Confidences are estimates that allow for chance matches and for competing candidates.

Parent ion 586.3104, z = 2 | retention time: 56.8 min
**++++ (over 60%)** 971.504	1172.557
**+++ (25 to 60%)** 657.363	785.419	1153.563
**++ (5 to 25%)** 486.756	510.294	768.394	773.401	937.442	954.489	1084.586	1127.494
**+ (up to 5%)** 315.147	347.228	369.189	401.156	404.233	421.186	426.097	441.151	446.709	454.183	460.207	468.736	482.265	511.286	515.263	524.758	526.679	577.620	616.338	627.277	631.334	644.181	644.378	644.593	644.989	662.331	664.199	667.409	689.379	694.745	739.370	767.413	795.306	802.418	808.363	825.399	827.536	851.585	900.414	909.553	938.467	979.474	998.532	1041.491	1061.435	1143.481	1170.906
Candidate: SLWQFYLSK [99%]
Modified residues: none
Calculated monoisotopic mass: 1170.6073 Da
Matched intensity: 43%
Cleavages seen: 6 of 8
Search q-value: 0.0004
Organism: Homo sapiens
Precursor neutral mass: 1170.606 Da
Residues whose order the peaks leave open: L7-K9
Ions assigned:
  971.50 y7
  785.42 y6
  657.36 y5
  1084.59 y8
  768.39 y6-NH3
  510.29 y4
  347.23 y3
  515.26 b4
  662.33 b5
  315.15 internal WQ
  767.41 y6-H2O
  825.40 b6
  808.36 b6-NH3
  369.19 b3-H2O

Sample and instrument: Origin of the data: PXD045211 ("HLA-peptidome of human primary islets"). The sample originates from Homo sapiens. The sample: material: pancreatic islets; clinical group: non-diabetic donor; treatment: none (untreated); extract: HLA class I-bound peptides (W6/32 immunoprecipitation). The peptides were analyzed without enzymatic digestion. Acquired on timsTOF SCP.